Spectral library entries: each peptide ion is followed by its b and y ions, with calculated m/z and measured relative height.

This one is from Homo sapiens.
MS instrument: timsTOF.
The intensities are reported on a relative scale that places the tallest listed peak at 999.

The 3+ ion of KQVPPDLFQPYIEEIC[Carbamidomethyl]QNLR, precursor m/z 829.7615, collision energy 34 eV
288.203 ... 552 (y2)
345.671 ... 828 (y5++)
356.229 ... 409 (b3)
389.727 ... 247 (b7++)
402.246 ... 561 (y3)
453.282 ... 166 (b4)
463.261 ... 999 (b8++)
527.290 ... 619 (b9++)
530.305 ... 185 (y4)
531.256 ... 147 (y8++)
575.816 ... 566 (b10++)
587.798 ... 390 (y9++)
657.348 ... 585 (b11++)
665.362 ... 466 (b6)
690.335 ... 390 (y5)
713.890 ... 500 (b12++)
717.856 ... 404 (y11++)
778.411 ... 457 (b13++)
778.446 ... 585 (b7)
781.885 ... 361 (y12++)
803.419 ... 514 (y6)
842.933 ... 728 (b14++)
899.475 ... 447 (b15++)
925.514 ... 247 (b8)
932.462 ... 271 (y7)
1043.519 ... 590 (b17++)
1053.573 ... 176 (b9)
1061.504 ... 423 (y8)
1066.528 ... 533 (y17++)
1100.541 ... 538 (b18++)
1116.062 ... 638 (y18++)
1150.625 ... 361 (b10)
1174.589 ... 400 (y9)
1337.652 ... 176 (y10)
1426.773 ... 143 (b12)
1434.705 ... 314 (y11)
1684.858 ... 266 (b14)

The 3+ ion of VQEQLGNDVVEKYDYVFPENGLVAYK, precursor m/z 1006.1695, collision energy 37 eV
495.766 ... 583 (y9++)
569.301 ... 884 (y10++)
598.320 ... 416 (b5)
655.341 ... 575 (b6)
751.878 ... 752 (b13++)
940.457 ... 928 (b16++)
990.525 ... 628 (y9)
1013.991 ... 716 (b17++)
1137.594 ... 999 (y10)
1184.061 ... 318 (b20++)
1210.094 ... 442 (y21++)
1266.636 ... 469 (y22++)
1514.753 ... 690 (y13)

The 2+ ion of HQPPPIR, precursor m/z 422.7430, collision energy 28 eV
266.125 ... 236 (b2)
385.256 ... 204 (y3)
482.309 ... 155 (y4)
579.361 ... 999 (y5)
707.420 ... 149 (y6)

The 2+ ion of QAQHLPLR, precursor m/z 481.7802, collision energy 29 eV
328.162 ... 272 (b3)
385.256 ... 999 (y3)
465.220 ... 588 (b4)
498.340 ... 654 (y4)
578.305 ... 779 (b5)
635.399 ... 903 (y5)
763.457 ... 735 (y6)
788.441 ... 639 (b7)
834.494 ... 470 (y7)

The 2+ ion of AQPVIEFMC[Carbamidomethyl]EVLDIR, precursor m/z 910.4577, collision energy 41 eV
288.203 ... 598 (y2)
396.224 ... 678 (b4)
509.308 ... 696 (b5)
516.314 ... 312 (y4)
615.382 ... 999 (y5)
638.351 ... 571 (b6)
744.425 ... 401 (y6)
785.419 ... 535 (b7)
904.456 ... 500 (y7)
1035.496 ... 598 (y8)
1182.565 ... 312 (y9)
1311.607 ... 294 (y10)
1424.691 ... 312 (y11)
1523.760 ... 330 (y12)
1620.812 ... 446 (y13)

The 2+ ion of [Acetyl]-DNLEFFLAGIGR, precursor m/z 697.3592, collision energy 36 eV
232.140 ... 273 (y2)
272.088 ... 999 (b2)
345.224 ... 290 (y3)
385.172 ... 519 (b3)
402.246 ... 608 (y4)
473.283 ... 971 (y5)
514.214 ... 469 (b4)
586.367 ... 642 (y6)
661.283 ... 508 (b5)
733.436 ... 737 (y7)
808.351 ... 324 (b6)
880.504 ... 502 (y8)
992.472 ... 530 (b8)
1009.547 ... 547 (y9)
1122.631 ... 524 (y10)

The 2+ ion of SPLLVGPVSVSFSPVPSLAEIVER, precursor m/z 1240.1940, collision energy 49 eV
298.176 ... 437 (b3)
403.230 ... 277 (y3)
411.260 ... 369 (b4)
510.329 ... 772 (b5)
567.350 ... 655 (b6)
716.394 ... 277 (y6)
850.503 ... 999 (b9)
949.572 ... 395 (b10)
1013.563 ... 655 (y9)
1036.604 ... 369 (b11)
1209.684 ... 823 (y11)
1296.716 ... 403 (y12)
1443.784 ... 546 (y13)
1466.825 ... 294 (b15)
1629.885 ... 537 (y15)

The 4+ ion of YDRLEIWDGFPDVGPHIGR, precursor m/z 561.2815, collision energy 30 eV
232.140 ... 568 (y2)
318.682 ... 978 (y6++)
345.224 ... 915 (y3)
368.217 ... 647 (y7++)
425.730 ... 594 (y8++)
435.199 ... 305 (b3)
474.257 ... 836 (y9++)
546.261 ... 442 (b8++)
547.791 ... 689 (y10++)
576.301 ... 794 (y11++)
579.336 ... 426 (y5)
633.815 ... 815 (y12++)
636.358 ... 363 (y6)
677.325 ... 373 (b5)
735.426 ... 431 (y7)
790.409 ... 999 (b6)
850.453 ... 252 (y8)
947.506 ... 352 (y9)
976.489 ... 510 (b7)
1091.516 ... 541 (b8)
1148.537 ... 562 (b9)
1295.605 ... 184 (b10)
1606.754 ... 110 (b13)

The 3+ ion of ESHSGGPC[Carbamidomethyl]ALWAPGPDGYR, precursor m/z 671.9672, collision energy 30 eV
381.182 ... 843 (y7++)
406.653 ... 917 (b8++)
416.701 ... 623 (y8++)
441.173 ... 247 (b4)
442.172 ... 724 (b9++)
566.283 ... 687 (y10++)
607.283 ... 999 (y5)
664.305 ... 321 (y6)
761.358 ... 477 (y7)
832.395 ... 504 (y8)
996.420 ... 898 (b10)
1018.474 ... 422 (y9)
1131.558 ... 449 (y10)
1182.500 ... 779 (b11)